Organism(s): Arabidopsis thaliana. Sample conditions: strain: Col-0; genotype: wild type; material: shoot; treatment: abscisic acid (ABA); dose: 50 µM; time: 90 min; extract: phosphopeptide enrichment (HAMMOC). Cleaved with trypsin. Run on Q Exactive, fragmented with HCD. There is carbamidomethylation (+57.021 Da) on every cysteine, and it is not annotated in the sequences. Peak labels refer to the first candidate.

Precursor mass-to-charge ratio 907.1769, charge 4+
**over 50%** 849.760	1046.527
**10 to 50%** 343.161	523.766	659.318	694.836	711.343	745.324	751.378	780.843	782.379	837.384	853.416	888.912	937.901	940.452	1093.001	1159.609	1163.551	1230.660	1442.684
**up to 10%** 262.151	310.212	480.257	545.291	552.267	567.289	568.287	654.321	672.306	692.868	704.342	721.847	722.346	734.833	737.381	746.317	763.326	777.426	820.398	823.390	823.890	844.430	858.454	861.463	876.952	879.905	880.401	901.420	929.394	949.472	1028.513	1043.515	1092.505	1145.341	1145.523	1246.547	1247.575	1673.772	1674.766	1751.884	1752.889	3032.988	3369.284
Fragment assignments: y2 at 262.151; y4 at 480.257; y5 at 567.289; y6 at 654.321; y7 at 711.343; y8 at 782.379; y9 at 853.416; y10 at 940.452; y15 2+ at 734.833; y19 2+ at 937.901; y22 2+ at 1092.505; b3 at 343.161; b6 at 763.326; b10 at 1246.547; b11 2+ at 672.306; b12 at 1442.684; b12 2+ at 721.847; b15 at 1751.884; y19-H3PO4 2+ at 888.912; y19-NH3 2+ at 929.394; y22-H3PO4 2+ at 1043.515; b32-H2O 2+ at 1673.772; int. PVI at 310.212; int. PEEPV at 552.267; b12 2+ isotope at 722.346; y22 2+ isotope at 1093.001; b15 isotope at 1752.889
Candidate sequences:
#1 DNLYEQKPEEPVPVIPAAS(ph)PTNDTSAAGSSFASR, probable
Chemical formula: C153H238N41O59P
Calculated monoisotopic mass: 3624.6621 Da
Matched intensity: 33%
Backbone bonds with an ion: 15 of 33
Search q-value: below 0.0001
Protein: Probable ADP-ribosylation factor GTPase-activating protein AGD9 (AGD9, Q9FIQ0)
Protein's organism: Arabidopsis thaliana
Neutral mass: 3624.678 Da
Order taken from the database: D1-L3, Y4-Q6, K7-E10, P13-I15, P16-S19, P20-T24, F31-A32, S33-R34